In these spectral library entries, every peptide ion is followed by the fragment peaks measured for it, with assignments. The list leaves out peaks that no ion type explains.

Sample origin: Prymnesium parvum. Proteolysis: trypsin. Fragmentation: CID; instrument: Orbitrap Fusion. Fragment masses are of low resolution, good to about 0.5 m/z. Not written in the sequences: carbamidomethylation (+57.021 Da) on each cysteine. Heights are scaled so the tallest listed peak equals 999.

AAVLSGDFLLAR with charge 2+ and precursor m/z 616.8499
229.21; 43 y2-17
242.14; 400 b3
246.21; 340 y2
327.31; 188 a4
355.18; 278 b4
356.17; 45 b4 M+1
359.24; 395 y3
414.26; 92 a5
424.28; 108 b5-18
442.34; 337 b5
443.27; 118 b5 M+1
472.28; 105 y4
496.33; 47 y9^2
499.38; 74 b6
545.83; 266 y10^2
602.32; 51 y5-17
607.83; 375 prec-18^2
734.40; 95 y6
761.38; 100 b8
791.48; 769 y7
792.48; 208 y7 M+1
856.54; 46 b9-18
874.47; 335 b9
875.52; 93 b9 M+1
878.50; 999 y8
879.43; 215 y8 M+1
987.51; 290 b10
988.35; 79 b10 M+1
991.63; 453 y9
992.54; 223 y9 M+1
1058.73; 58 b11
Confidence in the match: very high

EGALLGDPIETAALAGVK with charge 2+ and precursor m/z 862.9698
353.22; 109 b4-18
374.25; 88 y4
456.29; 64 a5
466.27; 256 b5-18
484.29; 130 b5
523.22; 50 b6-18
558.30; 105 y6
638.39; 116 b7-18
656.42; 266 b7
730.36; 51 y8
734.50; 80 y15^2
838.58; 59 a9
848.44; 49 b9-18
854.02; 83 prec-18^2
995.65; 85 b10
1069.69; 843 y11
1070.73; 290 y11 M+1
1184.65; 189 y12
1185.60; 74 y12 M+1
1241.77; 999 y13
1242.69; 422 y13 M+1
1354.93; 117 y14
1355.74; 83 y14 M+1
1404.81; 43 b15-18
Confidence in the match: very high

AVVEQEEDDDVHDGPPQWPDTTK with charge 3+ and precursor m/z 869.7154
527.27; 211 b5
561.34; 321 y5
689.90; 229 y12^2
739.41; 533 y13^2
741.72; 182 b13^2
747.39; 578 y6
748.47; 235 y6 M+1
813.39; 857 y21^3
875.53; 181 y7
931.17; 222 b17^2
976.88; 568 y17^2
1041.31; 684 y18^2
1104.90; 237 y19^2
1169.92; 914 y20^2
1219.37; 999 y21^2
Confidence in the match: very high

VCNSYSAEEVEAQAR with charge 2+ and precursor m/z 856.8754
445.37; 999 y4
574.10; 662 y5
596.22; 388 a5
694.22; 931 b6-17
847.82; 327 prec-18^2
931.41; 454 y8
1002.53; 607 y9
1003.37; 420 y9 M+1
1089.56; 858 y10
1090.57; 374 y10 M+1
1268.53; 669 b11
1269.65; 327 b11 M+1
1339.70; 808 y12
1453.56; 663 y13
Confidence in the match: very high